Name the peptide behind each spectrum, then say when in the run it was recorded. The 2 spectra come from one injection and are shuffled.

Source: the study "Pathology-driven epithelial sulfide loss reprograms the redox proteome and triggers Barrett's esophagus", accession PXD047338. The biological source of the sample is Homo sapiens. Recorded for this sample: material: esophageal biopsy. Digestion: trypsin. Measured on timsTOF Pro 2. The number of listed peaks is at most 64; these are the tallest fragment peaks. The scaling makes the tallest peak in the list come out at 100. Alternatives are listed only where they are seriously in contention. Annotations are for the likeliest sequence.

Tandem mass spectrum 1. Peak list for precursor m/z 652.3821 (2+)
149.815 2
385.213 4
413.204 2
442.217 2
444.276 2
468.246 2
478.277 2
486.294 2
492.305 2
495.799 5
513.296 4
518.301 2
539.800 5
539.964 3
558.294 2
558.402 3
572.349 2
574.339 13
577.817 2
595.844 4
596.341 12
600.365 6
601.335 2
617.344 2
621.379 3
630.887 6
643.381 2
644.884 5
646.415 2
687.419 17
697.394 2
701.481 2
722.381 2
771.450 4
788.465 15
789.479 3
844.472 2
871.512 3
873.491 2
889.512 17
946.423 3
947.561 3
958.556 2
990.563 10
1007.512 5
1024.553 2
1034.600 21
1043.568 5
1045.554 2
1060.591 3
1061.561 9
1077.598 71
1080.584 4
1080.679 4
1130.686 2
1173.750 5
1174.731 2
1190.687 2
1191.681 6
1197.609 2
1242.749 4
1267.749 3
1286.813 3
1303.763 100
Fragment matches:
574.339 y4
687.419 y5 +L
788.465 y6 +T
889.512 y7 +T
990.563 y8 +T
1077.598 y9 +S
1190.687 y10 +I
595.844 y10^2
617.344 b6
844.472 b8 +LN
771.450 y6-NH3
871.512 y7-H2O
1060.591 y9-NH3
478.277 b9-NH3^2
643.381 precursor-H2O^2
1303.763 precursor
Putative peptide: IISTTTLNKR[+0.9840]R (prob. 85%) or none of these (prob. 15%)
tR = 27.3 min

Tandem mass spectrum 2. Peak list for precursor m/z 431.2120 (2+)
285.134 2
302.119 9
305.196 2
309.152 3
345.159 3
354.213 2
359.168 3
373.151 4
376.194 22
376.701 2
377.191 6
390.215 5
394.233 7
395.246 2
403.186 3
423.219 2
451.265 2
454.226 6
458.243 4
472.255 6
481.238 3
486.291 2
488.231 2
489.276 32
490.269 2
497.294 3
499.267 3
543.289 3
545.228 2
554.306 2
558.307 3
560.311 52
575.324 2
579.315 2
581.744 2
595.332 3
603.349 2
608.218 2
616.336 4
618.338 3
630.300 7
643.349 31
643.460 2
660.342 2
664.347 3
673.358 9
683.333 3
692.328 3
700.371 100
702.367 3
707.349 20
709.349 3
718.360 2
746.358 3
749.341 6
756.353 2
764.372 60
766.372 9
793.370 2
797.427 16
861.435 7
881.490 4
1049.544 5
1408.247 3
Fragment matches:
376.194 y4
489.276 y5 +L
560.311 y6 +A
707.349 y7 +M[+15.9949]
764.372 y8 +G
302.119 b3 +PGM[+15.9949]
373.151 b4 +A
630.300 b7 +LGS
359.168 y4-NH3
472.255 y5-NH3
543.289 y6-NH3
643.349 y7-CH4SO
700.371 y8-CH4SO
746.358 y8-H2O
345.159 a4
Putative peptide: PGM[+15.9949]ALGSGR (prob. 99%)
tR = 36.2 min